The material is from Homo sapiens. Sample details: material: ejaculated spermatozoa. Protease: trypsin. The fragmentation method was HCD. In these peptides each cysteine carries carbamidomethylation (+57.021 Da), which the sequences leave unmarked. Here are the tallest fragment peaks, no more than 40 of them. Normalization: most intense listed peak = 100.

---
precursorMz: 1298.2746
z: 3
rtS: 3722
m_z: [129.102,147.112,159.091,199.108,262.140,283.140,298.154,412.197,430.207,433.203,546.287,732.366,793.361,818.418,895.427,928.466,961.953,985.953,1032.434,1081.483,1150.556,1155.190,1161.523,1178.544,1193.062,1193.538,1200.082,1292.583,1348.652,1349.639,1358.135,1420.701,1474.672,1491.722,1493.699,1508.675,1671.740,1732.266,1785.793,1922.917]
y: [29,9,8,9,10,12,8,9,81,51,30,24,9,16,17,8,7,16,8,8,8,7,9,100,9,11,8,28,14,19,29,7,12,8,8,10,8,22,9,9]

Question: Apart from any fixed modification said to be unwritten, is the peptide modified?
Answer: No.

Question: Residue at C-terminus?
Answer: Lysine, symbol K.

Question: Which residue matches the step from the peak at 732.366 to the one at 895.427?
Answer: The gap comes to 163.061. The residue that fits is tyrosine (Y), residue mass 163.063.

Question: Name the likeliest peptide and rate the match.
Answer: KWDPYKQGFGNVATNTDGKNYCGLPGEYWLGNDK - 99%

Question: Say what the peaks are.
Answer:
m/z 1178.544: y10
m/z 430.207: b3
m/z 433.203: y4
m/z 546.287: y5
m/z 129.102: y1-H2O
m/z 1358.135: b24++
m/z 1292.583: prec-NH3+++
m/z 732.366: y6
m/z 895.427: y7
m/z 818.418: b6
m/z 985.953: y17++
m/z 1348.652: y12
m/z 1193.538: y32+++
m/z 262.140: y2
m/z 1508.675: y13
m/z 1785.793: y15
m/z 147.112: y1
m/z 1161.523: y10-NH3
m/z 1193.062: b21++
m/z 412.197: b3-H2O
m/z 159.091: imm(W)
m/z 928.466: b7-H2O
m/z 1150.556: b9
m/z 1491.722: b13
m/z 1081.483: y9
m/z 1671.740: y14
m/z 298.154: b2-NH3
m/z 961.953: b17++
m/z 1420.701: b12